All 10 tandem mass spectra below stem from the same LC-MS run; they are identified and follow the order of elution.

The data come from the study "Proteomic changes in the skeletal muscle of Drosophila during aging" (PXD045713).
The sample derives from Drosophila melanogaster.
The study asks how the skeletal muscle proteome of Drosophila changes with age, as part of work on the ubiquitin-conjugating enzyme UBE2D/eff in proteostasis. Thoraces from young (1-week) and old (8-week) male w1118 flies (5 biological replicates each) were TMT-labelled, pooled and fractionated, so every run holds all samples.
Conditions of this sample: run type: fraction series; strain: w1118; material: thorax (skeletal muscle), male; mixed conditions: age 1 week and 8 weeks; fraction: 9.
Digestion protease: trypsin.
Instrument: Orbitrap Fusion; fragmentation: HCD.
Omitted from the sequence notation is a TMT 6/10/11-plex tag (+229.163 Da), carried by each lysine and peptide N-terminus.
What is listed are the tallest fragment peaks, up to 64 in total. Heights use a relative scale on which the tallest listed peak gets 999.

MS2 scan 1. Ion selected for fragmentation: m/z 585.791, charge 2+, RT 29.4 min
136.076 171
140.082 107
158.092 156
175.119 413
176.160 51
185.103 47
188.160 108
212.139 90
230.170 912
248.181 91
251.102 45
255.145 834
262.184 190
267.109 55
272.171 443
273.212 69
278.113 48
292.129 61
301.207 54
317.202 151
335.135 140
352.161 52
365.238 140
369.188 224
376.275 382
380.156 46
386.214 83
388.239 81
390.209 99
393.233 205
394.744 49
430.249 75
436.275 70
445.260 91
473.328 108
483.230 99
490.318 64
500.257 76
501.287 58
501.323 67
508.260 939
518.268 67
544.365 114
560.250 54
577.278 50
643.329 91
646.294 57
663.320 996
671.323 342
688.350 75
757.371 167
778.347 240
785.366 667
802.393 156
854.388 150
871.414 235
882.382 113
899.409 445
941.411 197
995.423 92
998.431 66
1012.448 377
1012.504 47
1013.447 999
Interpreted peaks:
663.320,y5+
508.260,b2+
230.170,intact tag
255.145,y2-NH3+
785.366,b4+
899.409,b5+
272.171,y2+
175.119,y1+
671.323,b3+
778.347,y6+
871.414,a5+
369.188,y3-NH3+
393.233,b1+
136.076,immonium Y
757.371,a4+
158.092,y1-NH3+
365.238,a1+
882.382,b5-NH3+
483.230,y4-NH3+
643.329,a3+
386.214,y3+
500.257,y4+
646.294,y5-NH3+
577.278,precursor-NH3++
278.113,int YN
What it could be:
* YDYNNPR (99%)

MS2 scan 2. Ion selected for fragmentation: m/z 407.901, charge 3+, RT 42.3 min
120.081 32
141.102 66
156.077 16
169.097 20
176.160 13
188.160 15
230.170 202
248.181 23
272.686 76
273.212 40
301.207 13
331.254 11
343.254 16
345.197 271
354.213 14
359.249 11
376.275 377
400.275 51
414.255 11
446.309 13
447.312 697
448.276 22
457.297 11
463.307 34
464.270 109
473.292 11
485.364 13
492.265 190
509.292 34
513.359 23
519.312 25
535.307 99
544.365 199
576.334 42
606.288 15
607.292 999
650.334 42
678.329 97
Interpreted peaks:
607.292,b3+
447.312,y2+
376.275,y1+
345.197,b1+
230.170,intact tag
544.365,y3+
492.265,b2+
464.270,a2+
678.329,b4+
272.686,y3++
141.102,int AP-CO
650.334,a4+
120.081,immonium F
169.097,int AP
359.249,y1-NH3+
What it could be:
* DFDAPAK (99%)

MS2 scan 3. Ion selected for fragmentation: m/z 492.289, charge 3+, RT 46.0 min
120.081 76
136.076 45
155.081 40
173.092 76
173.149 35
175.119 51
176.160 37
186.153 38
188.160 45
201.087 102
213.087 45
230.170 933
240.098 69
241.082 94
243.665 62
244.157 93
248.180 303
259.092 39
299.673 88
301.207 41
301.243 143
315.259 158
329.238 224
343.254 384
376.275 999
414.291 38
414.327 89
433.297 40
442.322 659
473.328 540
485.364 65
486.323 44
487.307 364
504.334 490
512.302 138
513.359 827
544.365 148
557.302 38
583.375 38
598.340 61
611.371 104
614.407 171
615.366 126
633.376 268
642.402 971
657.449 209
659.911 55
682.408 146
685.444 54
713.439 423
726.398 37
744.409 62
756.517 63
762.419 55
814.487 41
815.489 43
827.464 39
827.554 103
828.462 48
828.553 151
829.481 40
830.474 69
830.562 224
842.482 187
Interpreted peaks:
376.275,y1+
642.402,b4+
230.170,intact tag
513.359,b3+
442.322,b2+
504.334,y2+
713.439,b5+
343.254,b1+
487.307,y2-NH3+
633.376,y3+
842.482,b6+
614.407,a4+
315.259,a1+
615.366,y3-H2O+
201.087,int AE
241.082,int EE-H2O
244.157,y2-NH3++
414.327,a2+
173.092,int AE-CO
485.364,a3+
744.409,y4-H2O+
762.419,y4+
685.444,a5+
486.323,y2-H2O+
815.489,a6+ iso1
814.487,a6+
259.092,int EE
What it could be:
* LVAEAEEQK (99%)

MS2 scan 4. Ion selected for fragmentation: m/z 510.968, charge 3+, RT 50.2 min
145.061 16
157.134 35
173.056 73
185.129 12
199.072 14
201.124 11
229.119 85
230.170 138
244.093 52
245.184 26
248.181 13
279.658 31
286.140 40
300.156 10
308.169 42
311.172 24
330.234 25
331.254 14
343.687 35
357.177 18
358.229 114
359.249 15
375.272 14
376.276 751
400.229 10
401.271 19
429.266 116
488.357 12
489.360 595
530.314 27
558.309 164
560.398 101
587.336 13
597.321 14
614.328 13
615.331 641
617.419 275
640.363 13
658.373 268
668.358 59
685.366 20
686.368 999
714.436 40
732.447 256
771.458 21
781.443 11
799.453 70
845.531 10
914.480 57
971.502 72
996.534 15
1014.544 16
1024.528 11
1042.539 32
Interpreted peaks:
686.368,b5+
376.276,y1+
615.331,b4+
489.360,y2+
617.419,y4+
658.373,a5+
732.447,y5+
558.309,b3+
230.170,intact tag
429.266,b2+
358.229,b1+
560.398,y3+
229.119,int ID
173.056,int DG
971.502,b8+
799.453,b6+
668.358,b5-H2O+
914.480,b7+
244.093,int DGA
286.140,int IDG
714.436,y5-H2O+
157.134,int AI-CO
1042.539,b9+
530.314,a3+
245.184,y2++
330.234,a1+
771.458,a6+
401.271,a2+
357.177,int GAID
1014.544,a9+
145.061,int DG-CO
359.249,y1-NH3+
597.321,b4-H2O+
587.336,y10++
185.129,int AI
781.443,b6-H2O+
1024.528,b9-H2O+
201.124,int ID-CO
300.156,int AID
845.531,y6+
What it could be:
* QAEGAIDGALK (99%)

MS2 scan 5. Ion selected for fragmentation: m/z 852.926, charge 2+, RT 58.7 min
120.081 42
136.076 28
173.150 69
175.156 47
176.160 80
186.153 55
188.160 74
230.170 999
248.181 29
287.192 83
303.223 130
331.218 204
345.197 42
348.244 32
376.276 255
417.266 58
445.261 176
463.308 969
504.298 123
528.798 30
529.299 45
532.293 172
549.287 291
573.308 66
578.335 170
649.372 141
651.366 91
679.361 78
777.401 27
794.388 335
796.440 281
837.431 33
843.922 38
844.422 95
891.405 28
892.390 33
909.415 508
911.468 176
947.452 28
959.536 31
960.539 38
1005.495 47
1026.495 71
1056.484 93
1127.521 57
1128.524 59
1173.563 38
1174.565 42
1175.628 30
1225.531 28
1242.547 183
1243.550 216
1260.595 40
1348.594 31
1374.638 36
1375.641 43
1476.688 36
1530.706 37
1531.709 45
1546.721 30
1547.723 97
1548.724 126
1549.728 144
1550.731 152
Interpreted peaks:
230.170,intact tag
463.308,y2+
909.415,b6+
794.388,b5+
796.440,y5+
376.276,y1+
1243.550,b9+ iso1
331.218,b1+
1242.547,b9+
911.468,y6+
445.261,b2+
532.293,b3+
578.335,y3+
649.372,y4+
303.223,a1+
504.298,a3+
844.422,precursor-NH3++
1056.484,b7+
651.366,a4+
679.361,b4+
1026.495,y7+
1128.524,b8+ iso1
417.266,a2+
1127.521,b8+
1375.641,y10+ iso1
1174.565,y8+ iso1
120.081,immonium F
1260.595,y9+
843.922,precursor-H2O++
1173.563,y8+
1374.638,y10+
892.390,b6-NH3+
1225.531,b9-NH3+
891.405,b6-H2O+
What it could be:
* TNSFDDFADSK (99%)

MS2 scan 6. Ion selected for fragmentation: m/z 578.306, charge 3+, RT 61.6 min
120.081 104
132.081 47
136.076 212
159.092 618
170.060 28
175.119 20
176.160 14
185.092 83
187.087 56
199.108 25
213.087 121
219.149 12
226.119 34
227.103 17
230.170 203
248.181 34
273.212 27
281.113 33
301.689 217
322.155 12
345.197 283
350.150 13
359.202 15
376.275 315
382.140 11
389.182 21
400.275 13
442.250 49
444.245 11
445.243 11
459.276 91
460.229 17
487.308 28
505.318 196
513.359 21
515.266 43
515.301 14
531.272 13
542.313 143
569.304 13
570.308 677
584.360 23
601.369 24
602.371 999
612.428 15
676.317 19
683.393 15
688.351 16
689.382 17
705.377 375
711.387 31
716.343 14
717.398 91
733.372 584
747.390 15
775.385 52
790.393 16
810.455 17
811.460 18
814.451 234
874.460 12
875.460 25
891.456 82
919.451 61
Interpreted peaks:
602.371,y3+
570.308,b3+
159.092,immonium W
733.372,b4+
705.377,a4+
376.275,y1+
345.197,b1+
814.451,y5+
301.689,y3++
136.076,immonium Y
230.170,intact tag
505.318,y2+
542.313,a3+
213.087,int PD
717.398,y4+
185.092,int PD-CO
891.456,a5+
919.451,b5+
442.250,b2+
226.119,int PQ
487.308,y2-H2O+
199.108,int PE-CO
584.360,y3-H2O+
389.182,int PQY
227.103,int PE
359.202,y4++
716.343,b4-NH3+
350.150,int YW
322.155,int YW-CO
What it could be:
* DPQYWPDPEK (99%)

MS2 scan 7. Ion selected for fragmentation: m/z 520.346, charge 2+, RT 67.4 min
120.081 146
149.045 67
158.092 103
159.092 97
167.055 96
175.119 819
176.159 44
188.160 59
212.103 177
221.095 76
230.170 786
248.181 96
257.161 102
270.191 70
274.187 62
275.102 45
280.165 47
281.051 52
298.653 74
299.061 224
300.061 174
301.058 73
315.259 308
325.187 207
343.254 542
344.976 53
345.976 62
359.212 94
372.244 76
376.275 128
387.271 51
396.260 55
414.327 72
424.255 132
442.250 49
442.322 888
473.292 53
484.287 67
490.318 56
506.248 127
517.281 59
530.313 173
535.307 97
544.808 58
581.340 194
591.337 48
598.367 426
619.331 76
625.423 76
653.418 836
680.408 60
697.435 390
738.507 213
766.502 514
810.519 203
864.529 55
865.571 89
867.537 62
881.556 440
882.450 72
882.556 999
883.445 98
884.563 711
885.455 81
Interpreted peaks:
442.322,b2+
653.418,b4+
175.119,y1+
230.170,intact tag
343.254,b1+
766.502,b5+
598.367,y5+
697.435,y6+
315.259,a1+
738.507,a5+
325.187,int PNL
581.340,y5-NH3+
212.103,int PN
424.255,int VPNL
158.092,y1-NH3+
257.161,y2-NH3+
865.571,b6+
625.423,a4+
414.327,a2+
484.287,y4-NH3+
274.187,y2+
680.408,y6-NH3+
387.271,y3+
What it could be:
* IVPNLVR (98%)

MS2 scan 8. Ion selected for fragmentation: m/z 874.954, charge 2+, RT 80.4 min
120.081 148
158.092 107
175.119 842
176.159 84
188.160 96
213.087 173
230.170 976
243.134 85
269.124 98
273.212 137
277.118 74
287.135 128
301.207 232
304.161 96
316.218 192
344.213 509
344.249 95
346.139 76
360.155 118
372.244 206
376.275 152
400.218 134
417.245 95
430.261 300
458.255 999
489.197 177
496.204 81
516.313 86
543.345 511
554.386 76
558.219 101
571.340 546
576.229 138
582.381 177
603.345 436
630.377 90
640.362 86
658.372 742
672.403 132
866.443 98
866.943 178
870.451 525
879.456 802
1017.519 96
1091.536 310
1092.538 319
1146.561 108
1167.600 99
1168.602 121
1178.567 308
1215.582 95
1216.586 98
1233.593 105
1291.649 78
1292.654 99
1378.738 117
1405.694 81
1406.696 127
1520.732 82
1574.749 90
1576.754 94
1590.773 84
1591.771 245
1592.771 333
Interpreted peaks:
458.255,b2+
230.170,intact tag
175.119,y1+
879.456,y7+
658.372,b4+
571.340,b3+
870.451,b6+
543.345,a3+
344.213,b1+
603.345,y5+
1092.538,y9+ iso1
1091.536,y9+
1178.567,y10+
430.261,a2+
316.218,a1+
866.943,precursor-NH3++ iso1
489.197,int PDFE
213.087,int PD
120.081,immonium F
576.229,int PDFES
400.218,y3-NH3+
287.135,y2-NH3+
1406.696,y12+ iso1
360.155,int PDF
1146.561,b8+
158.092,y1-NH3+
1233.593,b9+
1292.654,y11+ iso1
1216.586,b9-H2O+ iso1
866.443,precursor-NH3++
304.161,y2+
1017.519,b7+
417.245,y3+
1215.582,b9-H2O+
630.377,a4+
640.362,b4-H2O+
516.313,y4+
243.134,int LE
1405.694,y12+
1291.649,y11+
277.118,int FE
What it could be:
* NNISPDFESVLER (99%)

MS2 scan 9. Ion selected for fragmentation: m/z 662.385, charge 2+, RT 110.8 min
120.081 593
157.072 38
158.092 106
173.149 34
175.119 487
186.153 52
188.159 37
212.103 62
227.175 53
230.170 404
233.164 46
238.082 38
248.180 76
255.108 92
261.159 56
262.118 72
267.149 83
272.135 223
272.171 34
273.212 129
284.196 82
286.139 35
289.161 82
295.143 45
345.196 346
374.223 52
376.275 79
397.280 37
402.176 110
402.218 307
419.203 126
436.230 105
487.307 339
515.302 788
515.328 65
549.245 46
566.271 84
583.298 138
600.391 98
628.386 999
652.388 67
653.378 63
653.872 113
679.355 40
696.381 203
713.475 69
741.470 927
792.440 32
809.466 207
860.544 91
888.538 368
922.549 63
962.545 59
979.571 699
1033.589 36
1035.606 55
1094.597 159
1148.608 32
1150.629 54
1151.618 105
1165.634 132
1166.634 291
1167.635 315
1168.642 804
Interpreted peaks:
628.386,b4+
741.470,b5+
515.302,b3+
979.571,y8+
120.081,immonium F
175.119,y1+
230.170,intact tag
888.538,b6+
345.196,b1+
487.307,a3+
402.218,b2+
272.135,y2-NH3+
809.466,y6+
696.381,y5+
583.298,y4+
419.203,y3-NH3+
653.872,precursor-NH3++
158.092,y1-NH3+
436.230,y3+
600.391,a4+
860.544,a6+
566.271,y4-NH3+
267.149,int FF-CO
284.196,int GII
289.161,y2+
262.118,int FN
713.475,a5+
653.378,precursor-H2O++
922.549,y7+
962.545,y8-NH3+
261.159,int LF
1035.606,b7+
227.175,int II
374.223,a2+
233.164,int LF-CO
295.143,int FF
679.355,y5-NH3+
397.280,int GIIL
792.440,y6-NH3+
What it could be:
* DGIILFFNR (99%)

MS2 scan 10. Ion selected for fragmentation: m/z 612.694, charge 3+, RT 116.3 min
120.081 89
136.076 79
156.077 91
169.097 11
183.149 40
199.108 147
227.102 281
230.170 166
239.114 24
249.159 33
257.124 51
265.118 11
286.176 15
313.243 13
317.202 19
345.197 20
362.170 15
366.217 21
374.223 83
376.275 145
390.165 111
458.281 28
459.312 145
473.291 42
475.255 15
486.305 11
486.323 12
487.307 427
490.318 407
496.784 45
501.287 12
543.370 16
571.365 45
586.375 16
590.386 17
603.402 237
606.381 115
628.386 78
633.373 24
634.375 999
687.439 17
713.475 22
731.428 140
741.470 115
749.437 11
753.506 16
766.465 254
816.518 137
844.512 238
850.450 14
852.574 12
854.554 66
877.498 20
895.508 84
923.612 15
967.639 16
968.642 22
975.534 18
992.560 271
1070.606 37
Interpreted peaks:
634.375,b4+
487.307,b3+
490.318,y2+
227.102,int PE
992.560,y6+
766.465,y4+
844.512,b6+
603.402,y3+
230.170,intact tag
199.108,int PE-CO
459.312,a3+
376.275,y1+
731.428,b5+
816.518,a6+
606.381,a4+
390.165,int PEY
120.081,immonium F
895.508,y5+
374.223,b2+
136.076,immonium Y
496.784,y6++
473.291,y2-NH3+
1070.606,b8+
877.498,y5-H2O+
317.202,b1+
975.534,y6-NH3+
586.375,y3-NH3+
749.437,y4-NH3+
What it could be:
* SGIFPIPEYLNK (99%)